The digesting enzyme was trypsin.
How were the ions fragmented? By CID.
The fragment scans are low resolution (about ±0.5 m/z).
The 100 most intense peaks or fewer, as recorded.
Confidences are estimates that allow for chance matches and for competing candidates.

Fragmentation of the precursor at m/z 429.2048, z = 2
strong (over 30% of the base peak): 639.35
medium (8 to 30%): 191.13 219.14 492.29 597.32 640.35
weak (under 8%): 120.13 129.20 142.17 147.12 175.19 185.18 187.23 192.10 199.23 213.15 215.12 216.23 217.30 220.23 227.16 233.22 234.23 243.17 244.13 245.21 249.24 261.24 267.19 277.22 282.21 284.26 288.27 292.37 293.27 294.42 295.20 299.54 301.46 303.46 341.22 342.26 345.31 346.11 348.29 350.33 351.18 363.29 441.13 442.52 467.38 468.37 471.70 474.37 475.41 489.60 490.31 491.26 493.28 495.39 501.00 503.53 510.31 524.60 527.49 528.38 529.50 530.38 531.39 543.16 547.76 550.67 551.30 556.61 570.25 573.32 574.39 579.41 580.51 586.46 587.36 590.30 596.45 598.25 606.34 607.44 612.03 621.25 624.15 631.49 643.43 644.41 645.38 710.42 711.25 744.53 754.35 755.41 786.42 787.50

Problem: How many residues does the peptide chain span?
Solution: Number of residues: 7.

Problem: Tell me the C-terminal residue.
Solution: Lysine, written K.

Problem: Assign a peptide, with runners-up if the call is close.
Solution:
- AFFEESK, near certain, 99%

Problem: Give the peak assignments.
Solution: y2 = 234.23, y4 = 492.29, y5 = 639.35, y6 = 786.42, b2 = 219.14, y3-H2O = 345.31, a2 = 191.13, y4 isotope = 493.28, y5 isotope = 640.35, y6 isotope = 787.50

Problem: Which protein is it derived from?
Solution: histidine kinase (B9G79_15510, A0A1Z3NBM1, Bdellovibrio bacteriovorus), residues 30 to 36.